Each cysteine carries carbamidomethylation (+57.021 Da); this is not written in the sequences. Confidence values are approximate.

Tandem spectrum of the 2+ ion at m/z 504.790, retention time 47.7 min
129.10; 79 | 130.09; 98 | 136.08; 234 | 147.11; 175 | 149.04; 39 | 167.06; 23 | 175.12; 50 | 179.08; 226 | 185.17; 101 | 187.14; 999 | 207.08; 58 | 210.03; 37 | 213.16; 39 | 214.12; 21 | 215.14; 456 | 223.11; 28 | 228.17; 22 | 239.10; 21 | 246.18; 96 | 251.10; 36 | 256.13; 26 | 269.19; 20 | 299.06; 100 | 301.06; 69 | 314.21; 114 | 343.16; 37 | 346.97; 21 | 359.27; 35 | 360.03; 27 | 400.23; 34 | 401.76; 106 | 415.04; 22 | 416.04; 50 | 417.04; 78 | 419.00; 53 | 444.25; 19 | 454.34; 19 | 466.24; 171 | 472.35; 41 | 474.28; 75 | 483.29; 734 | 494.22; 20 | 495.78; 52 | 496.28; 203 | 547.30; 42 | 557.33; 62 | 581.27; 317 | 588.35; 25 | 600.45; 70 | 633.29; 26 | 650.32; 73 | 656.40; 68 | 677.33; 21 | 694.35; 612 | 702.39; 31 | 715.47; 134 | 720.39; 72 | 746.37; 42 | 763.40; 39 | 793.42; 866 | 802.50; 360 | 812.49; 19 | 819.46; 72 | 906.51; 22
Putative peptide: [Carbamyl]-YSDKLIVK
Certainty: good, 90%
Formula: C46H77N11O14
Calculated mass: 1007.5651 Da
Explained intensity: 28%
Protein match: Large ribosomal subunit protein uL2 (rplB, Q3ZZM1)
Residues: 264-271
Stretches of unproven order: none
Fragment annotation: y1 = 147.11; y2 = 246.18; y3 = 359.27; y4 = 472.35; y5 = 600.45; y6 = 715.47; y7 = 802.50; y7 2+ = 401.76; b1 = 207.08; b5 = 650.32; b6 = 763.40; y1-H2O = 129.10; y1-NH3 = 130.09; y2-H2O = 228.17; y4-H2O = 454.34; b5-NH3 = 633.29; b6-NH3 = 746.37; a1 = 179.08; precursor-H2O 2+ = 495.78; precursor-NH3 2+ = 496.28; internal SDKL = 444.25; imm(Y) = 136.08

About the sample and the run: The sample was sourced from Dehalococcoides mccartyi CBDB1. Experimental condition: strain: CBDB1; material: cells; medium: carbonate-buffered synthetic medium with acetate, hydrogen and 1,2,3-trichlorobenzene. Protein digestion was performed with trypsin.